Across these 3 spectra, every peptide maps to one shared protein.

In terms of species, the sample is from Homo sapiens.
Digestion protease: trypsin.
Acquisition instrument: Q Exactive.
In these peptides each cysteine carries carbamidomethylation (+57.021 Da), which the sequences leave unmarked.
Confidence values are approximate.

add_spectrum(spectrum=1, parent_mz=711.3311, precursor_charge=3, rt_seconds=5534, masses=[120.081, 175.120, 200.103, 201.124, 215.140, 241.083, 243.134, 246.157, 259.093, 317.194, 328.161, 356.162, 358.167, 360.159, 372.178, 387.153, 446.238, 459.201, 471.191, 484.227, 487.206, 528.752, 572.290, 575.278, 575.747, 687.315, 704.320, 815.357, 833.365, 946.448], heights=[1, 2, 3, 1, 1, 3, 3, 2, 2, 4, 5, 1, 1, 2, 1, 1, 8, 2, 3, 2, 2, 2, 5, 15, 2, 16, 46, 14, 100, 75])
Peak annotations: 175.120 (y1) | 200.103 (b2) | 215.140 (LE-28 internal) | 241.083 (EE-18 internal) | 243.134 (LE internal) | 246.157 (y2) | 259.093 (EE internal) | 317.194 (y3) | 328.161 (b3) | 360.159 (MLD internal) | 372.178 (LEE internal) | 387.153 (EEQ internal) | 446.238 (y4) | 459.201 (b4) | 487.206 (DLEE internal) | 528.752 (y9-18(2+)) | 572.290 (b5) | 575.278 (y5) | 687.315 (b6) | 704.320 (y6) | 815.357 (y7-18) | 833.365 (y7) | 946.448 (y8)
Likeliest peptide: AQQMLDLEEQLEEEEAAR (prob. 99%)

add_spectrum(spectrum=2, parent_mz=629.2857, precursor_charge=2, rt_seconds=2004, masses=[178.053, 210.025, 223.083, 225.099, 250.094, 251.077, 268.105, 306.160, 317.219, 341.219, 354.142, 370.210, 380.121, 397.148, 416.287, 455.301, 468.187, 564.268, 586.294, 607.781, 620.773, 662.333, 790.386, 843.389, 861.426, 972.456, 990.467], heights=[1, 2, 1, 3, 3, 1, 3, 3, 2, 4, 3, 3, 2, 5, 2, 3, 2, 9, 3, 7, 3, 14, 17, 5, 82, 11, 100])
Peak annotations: 250.094 (b2-18) | 268.105 (b2) | 306.160 (y2) | 397.148 (b3) | 468.187 (b4) | 564.268 (y9(2+)) | 620.773 (precursor-17(2+)) | 662.333 (y5) | 790.386 (y6) | 861.426 (y7) | 972.456 (y8-18) | 990.467 (y8)
Likeliest peptide: (carb)-SHEAQVQEMR (prob. 90%)

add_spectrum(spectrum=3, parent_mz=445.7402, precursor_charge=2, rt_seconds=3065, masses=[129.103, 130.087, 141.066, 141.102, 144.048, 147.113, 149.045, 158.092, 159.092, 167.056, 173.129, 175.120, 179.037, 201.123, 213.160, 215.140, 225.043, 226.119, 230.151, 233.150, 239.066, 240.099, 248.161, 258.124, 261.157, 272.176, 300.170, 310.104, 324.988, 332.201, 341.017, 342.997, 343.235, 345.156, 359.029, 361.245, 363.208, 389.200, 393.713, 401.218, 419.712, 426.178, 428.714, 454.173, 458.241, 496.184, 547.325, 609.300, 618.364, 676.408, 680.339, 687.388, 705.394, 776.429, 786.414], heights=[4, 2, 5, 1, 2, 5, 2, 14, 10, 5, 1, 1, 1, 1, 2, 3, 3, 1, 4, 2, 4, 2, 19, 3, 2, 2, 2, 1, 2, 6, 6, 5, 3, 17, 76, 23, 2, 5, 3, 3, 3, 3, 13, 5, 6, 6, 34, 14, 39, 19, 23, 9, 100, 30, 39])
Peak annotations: 129.103 (y1-18) | 130.087 (y1-17) | 147.113 (y1) | 158.092 (a2) | 159.092 (W immonium) | 215.140 (LT internal) | 230.151 (y2-18) | 248.161 (y2) | 258.124 (AW internal) | 272.176 (WL-28 internal) | 300.170 (WL internal) | 343.235 (y3-18) | 345.156 (SAW internal) | 361.245 (y3) | 401.218 (WLT internal) | 458.241 (SAWL internal) | 547.325 (y4) | 618.364 (y5) | 687.388 (y6-18) | 705.394 (y6) | 776.429 (y7)
Likeliest peptide: NASAWLTK (prob. 99%)

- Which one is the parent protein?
  Myosin-11 (MYH11, P35749).